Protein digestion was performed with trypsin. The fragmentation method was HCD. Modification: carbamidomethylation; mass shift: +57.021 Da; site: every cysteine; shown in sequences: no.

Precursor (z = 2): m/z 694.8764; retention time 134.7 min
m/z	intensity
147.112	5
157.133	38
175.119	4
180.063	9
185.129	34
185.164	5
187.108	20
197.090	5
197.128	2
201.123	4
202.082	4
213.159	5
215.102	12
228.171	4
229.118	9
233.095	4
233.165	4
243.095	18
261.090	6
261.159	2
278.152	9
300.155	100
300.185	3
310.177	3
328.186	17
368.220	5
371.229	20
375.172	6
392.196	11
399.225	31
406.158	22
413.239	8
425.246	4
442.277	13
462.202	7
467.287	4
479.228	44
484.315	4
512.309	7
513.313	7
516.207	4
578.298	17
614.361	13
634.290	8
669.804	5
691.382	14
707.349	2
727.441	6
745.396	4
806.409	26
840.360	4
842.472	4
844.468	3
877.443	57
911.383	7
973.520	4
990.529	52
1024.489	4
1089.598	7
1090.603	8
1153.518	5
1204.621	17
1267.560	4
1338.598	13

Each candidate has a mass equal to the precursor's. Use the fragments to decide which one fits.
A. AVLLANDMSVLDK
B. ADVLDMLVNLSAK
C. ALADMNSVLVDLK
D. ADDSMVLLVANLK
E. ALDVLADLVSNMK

Candidate E: ALDVLADLVSNMK. Ion types: b and y; matched: 1 for A, 3 for B, 3 for C, 1 for D and 15 for E.

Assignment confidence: very high
Explained peaks:
  147.112 y1
  157.133 a2
  185.129 b2
  185.164 int(VL-CO)
  187.108 int(VS)
  201.123 int(LD-CO)
  202.082 int(SN)
  213.159 int(VL)
  215.102 int(DV)
  229.118 int(LD)
  278.152 y2
  300.155 b3
  328.186 int(LDV)
  371.229 a4
  375.172 y3-NH3
  392.196 y3
  399.225 b4
  413.239 int(LADL)
  462.202 y4-NH3
  479.228 y4
  484.315 a5
  512.309 b5
  578.298 y5
  691.382 y6
  806.409 y7
  877.443 y8
  990.529 y9
  1089.598 y10
  1090.603 y10 M+1
  1204.621 y11